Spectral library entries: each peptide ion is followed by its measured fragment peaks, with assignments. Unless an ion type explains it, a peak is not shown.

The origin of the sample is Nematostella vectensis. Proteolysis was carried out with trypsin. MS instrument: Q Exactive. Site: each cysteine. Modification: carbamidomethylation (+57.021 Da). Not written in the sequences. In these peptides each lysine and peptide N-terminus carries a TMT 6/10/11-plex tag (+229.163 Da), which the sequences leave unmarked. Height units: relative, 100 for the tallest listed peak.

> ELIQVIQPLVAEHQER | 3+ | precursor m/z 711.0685
713.430,100 (b4)
1078.550,75 (y9)
812.497,68 (b5)
585.373,45 (b3)
101.069,29 (imm(Q))
472.291,24 (b2)
769.348,24 (y6)
868.416,23 (y7)
569.272,19 (y4)
925.579,16 (b6)
183.147,14 (int PL-CO)
175.117,12 (y1)
230.167,12 (tag ion)
211.141,12 (int PL)
981.498,11 (y8)
1189.581,10 (y10-NH3)
1206.606,10 (y10)
1053.637,8 (b7)
1188.597,8 (y10-H2O)
698.313,7 (y5)
110.070,7 (imm(H))
242.147,7 (int IQ)
359.208,7 (b1)
185.162,6 (int VI-CO)
784.503,6 (a5)
1061.523,5 (y9-NH3)
685.436,5 (a4)
432.214,4 (y3)
552.246,4 (y4-NH3)
310.208,3 (int PLV)
1319.687,3 (y11)
213.157,3 (int VI)
385.179,3 (y6++)
557.378,3 (a3)
647.344,2 (int PLVAEH)
444.297,2 (a2)
304.158,2 (y2)
266.121,2 (int HQ)
795.471,2 (b5-NH3)
339.198,2 (int IQP)
415.188,2 (y3-NH3)
338.142,2 (int AEH)
102.053,2 (imm(E))
752.322,1 (y6-NH3)
ID confidence: 99%

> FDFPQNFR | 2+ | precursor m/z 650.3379
808.406,100 (y6)
230.169,89 (tag ion)
492.264,87 (b2)
639.331,63 (b3)
175.118,54 (y1)
120.080,46 (imm(F))
661.339,20 (y5)
864.441,16 (b5)
158.092,15 (y1-NH3)
226.118,14 (int PQ)
377.237,14 (b1)
923.433,12 (y7)
978.483,11 (b6)
349.242,10 (a1)
611.337,10 (a3)
644.311,10 (y5-NH3)
112.087,10 (imm(R-NH3))
340.160,9 (int PQN)
322.186,9 (y2)
305.159,8 (y2-NH3)
791.377,8 (y6-NH3)
419.202,8 (y3-NH3)
101.071,6 (imm(Q))
836.451,6 (a5)
487.228,5 (int FPQN)
234.122,5 (int NF-CO)
436.229,5 (y3)
736.382,4 (b4)
950.485,4 (a6)
262.117,4 (int NF)
ID confidence: 99%

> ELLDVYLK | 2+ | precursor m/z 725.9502
230.169,100 (tag ion)
700.405,66 (b4)
376.274,53 (y1)
359.211,45 (b1)
472.295,35 (b2)
751.489,30 (y4)
799.473,28 (b5)
652.421,27 (y3)
962.536,23 (b6)
489.357,22 (y2)
136.075,22 (imm(Y))
866.518,19 (y5)
585.380,18 (b3)
331.216,16 (a1)
1092.682,15 (y7)
1075.613,13 (b7)
979.596,12 (y6)
444.300,8 (a2)
102.055,7 (imm(E))
342.201,4 (int LLD)
934.542,4 (a6)
716.941,4 (prec-H2O++)
557.386,4 (a3)
359.246,3 (y1-NH3)
ID confidence: 99%

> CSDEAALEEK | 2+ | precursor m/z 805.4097
230.169,100 (tag ion)
376.274,31 (y1)
592.257,27 (b3)
721.299,14 (b4)
390.199,13 (b1)
505.317,13 (y2)
792.337,12 (b5)
863.373,11 (b6)
362.204,9 (a1)
634.359,8 (y3)
747.447,7 (y4)
1018.555,6 (y7)
976.454,6 (b7)
818.476,5 (y5)
889.510,5 (y6)
477.230,4 (b2)
ID confidence: 99%

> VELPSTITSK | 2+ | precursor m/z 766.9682
458.279,100 (b2)
230.169,98 (tag ion)
962.568,88 (y7)
571.363,62 (b3)
329.237,38 (b1)
564.353,30 (y3)
376.275,26 (y1)
301.242,24 (a1)
463.306,22 (y2)
543.368,20 (a3)
1204.693,20 (y9)
1075.653,15 (y8)
430.285,13 (a2)
757.961,13 (prec-H2O++)
677.437,10 (y4)
865.515,8 (y6)
778.484,8 (y5)
969.579,8 (b7)
856.495,8 (b6)
838.485,5 (b6-H2O)
1070.623,5 (b8)
944.556,4 (y7-H2O)
1186.682,4 (y9-H2O)
268.128,4 (int PST-H2O)
755.448,4 (b5)
286.138,3 (int PST)
668.416,3 (b4)
951.567,3 (b7-H2O)
399.223,3 (int LPST)
1157.653,2 (b9)
828.500,2 (a6)
185.091,2 (int PS)
ID confidence: 99%